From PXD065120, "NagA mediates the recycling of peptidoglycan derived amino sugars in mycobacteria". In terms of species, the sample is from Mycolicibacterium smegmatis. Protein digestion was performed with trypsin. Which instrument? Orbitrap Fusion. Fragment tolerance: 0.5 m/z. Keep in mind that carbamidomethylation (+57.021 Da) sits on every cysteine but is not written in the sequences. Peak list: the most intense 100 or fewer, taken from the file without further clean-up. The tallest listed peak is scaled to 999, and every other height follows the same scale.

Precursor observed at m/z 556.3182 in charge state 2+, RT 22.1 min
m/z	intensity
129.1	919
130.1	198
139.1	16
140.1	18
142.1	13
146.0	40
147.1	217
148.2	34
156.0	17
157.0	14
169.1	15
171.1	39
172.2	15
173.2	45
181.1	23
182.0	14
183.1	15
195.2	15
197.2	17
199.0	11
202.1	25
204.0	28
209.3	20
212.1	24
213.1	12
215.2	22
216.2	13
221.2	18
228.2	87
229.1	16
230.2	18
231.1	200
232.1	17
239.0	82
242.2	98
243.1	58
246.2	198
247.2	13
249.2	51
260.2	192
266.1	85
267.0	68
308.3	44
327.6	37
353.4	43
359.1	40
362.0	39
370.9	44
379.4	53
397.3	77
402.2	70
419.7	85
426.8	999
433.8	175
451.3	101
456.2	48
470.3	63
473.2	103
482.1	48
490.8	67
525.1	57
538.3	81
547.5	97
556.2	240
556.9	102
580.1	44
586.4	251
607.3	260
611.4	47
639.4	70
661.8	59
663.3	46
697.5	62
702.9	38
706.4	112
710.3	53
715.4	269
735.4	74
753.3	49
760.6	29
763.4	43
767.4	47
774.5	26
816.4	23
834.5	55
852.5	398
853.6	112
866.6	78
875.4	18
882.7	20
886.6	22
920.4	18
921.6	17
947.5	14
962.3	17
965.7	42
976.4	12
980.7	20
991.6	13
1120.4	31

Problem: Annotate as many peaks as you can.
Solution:
  147.1 y1
  246.2 y2
  402.2 y4
  473.2 y5
  586.4 y6
  715.4 y7
  852.5 y8
  426.8 y8^2
  980.7 y9
  490.8 y9^2
  260.2 b2
  397.3 b3
  639.4 b5
  710.3 b6
  767.4 b7
  866.6 b8
  433.8 b8^2
  129.1 y1-H2O
  228.2 y2-H2O
  456.2 y5-NH3
  697.5 y7-H2O
  834.5 y8-H2O
  242.2 b2-H2O
  611.4 a5
  547.5 parent-H2O^2
  853.6 y8 M+1

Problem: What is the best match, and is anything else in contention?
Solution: MKHEIAGVVK
Assignment confidence: 0.99

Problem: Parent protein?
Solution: 5-methyltetrahydropteroyltriglutamate--homocysteine methyltransferase (metE, A0R6Q9), residues 478 to 487.